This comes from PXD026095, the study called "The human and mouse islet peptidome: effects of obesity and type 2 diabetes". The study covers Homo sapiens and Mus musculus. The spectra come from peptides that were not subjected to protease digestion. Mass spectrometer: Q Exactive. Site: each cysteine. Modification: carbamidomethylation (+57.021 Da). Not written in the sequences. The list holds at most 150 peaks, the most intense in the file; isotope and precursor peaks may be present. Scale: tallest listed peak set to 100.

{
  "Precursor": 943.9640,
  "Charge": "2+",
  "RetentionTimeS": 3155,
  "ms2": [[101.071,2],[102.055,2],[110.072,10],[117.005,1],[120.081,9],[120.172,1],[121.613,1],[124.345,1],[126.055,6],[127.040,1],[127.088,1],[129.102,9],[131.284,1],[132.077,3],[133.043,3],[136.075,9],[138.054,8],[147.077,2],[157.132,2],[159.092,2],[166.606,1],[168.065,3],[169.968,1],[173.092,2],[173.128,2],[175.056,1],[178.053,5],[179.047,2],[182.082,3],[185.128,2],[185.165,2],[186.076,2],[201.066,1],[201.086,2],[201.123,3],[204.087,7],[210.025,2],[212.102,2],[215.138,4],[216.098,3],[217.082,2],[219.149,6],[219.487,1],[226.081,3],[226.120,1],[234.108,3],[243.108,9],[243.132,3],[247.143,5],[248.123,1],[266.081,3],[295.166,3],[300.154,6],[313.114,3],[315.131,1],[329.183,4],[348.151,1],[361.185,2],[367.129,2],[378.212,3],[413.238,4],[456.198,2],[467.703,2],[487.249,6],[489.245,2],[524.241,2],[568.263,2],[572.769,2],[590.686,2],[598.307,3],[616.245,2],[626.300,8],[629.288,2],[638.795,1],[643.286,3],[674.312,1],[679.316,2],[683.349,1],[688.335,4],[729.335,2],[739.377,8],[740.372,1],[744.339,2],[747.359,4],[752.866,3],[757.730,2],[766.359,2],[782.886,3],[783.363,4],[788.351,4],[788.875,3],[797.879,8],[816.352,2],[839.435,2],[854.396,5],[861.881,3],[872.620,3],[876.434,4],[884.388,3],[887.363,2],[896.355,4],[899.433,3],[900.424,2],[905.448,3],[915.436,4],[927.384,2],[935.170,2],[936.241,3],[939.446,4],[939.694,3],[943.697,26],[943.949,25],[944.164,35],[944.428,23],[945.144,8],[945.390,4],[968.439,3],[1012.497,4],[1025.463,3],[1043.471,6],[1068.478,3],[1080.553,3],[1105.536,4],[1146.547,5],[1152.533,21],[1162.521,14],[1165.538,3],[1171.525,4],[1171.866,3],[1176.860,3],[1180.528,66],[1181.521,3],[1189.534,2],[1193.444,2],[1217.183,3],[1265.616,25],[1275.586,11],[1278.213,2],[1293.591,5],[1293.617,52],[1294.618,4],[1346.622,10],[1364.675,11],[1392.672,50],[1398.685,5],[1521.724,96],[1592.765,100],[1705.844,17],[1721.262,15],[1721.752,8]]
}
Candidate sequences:
1) FVNQHLCGSHLVEALY (99%)
Modifications: only the fixed ones | Calculated mass: 1885.9145 Da | Error: -0.6 ppm | Intensity explained: 57% | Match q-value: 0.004 | Precursor neutral mass: 1885.913 Da | Stretches of unproven order: F1-V2, G8-S9
Explained peaks: imm(Q) = 101.071, imm(E) = 102.055, imm(H) = 110.072, imm(F) = 120.081, imm(C(cam)) = 133.043, imm(Y) = 136.075, int. AL-CO = 157.132, int. EA-CO = 173.092, y(1) = 182.082, int. AL = 185.128, int. EA = 201.086, a(2) = 219.149, int. NQ = 243.108, b(2) = 247.143, y(2) = 295.166, int. VEA = 300.154, b(3) = 361.185, int. LVEA = 413.238, b(4) = 489.245, a(5) = 598.307, b(5) = 626.300, b(11)-NH3(2+) = 638.795, b(12)-NH3(2+) = 688.335, b(6) = 739.377, b(13)-NH3(2+) = 752.866, b(7) = 899.433, b(9)-H2O = 1025.463, b(9) = 1043.471, a(10) = 1152.533, b(10)-H2O = 1162.521, b(10) = 1180.528, a(11) = 1265.616, b(11)-H2O = 1275.586, b(11) = 1293.617, b(11) iso1 = 1294.618, b(12) = 1392.672, y(12) = 1398.685, b(13) = 1521.724, b(14) = 1592.765, b(15) = 1705.844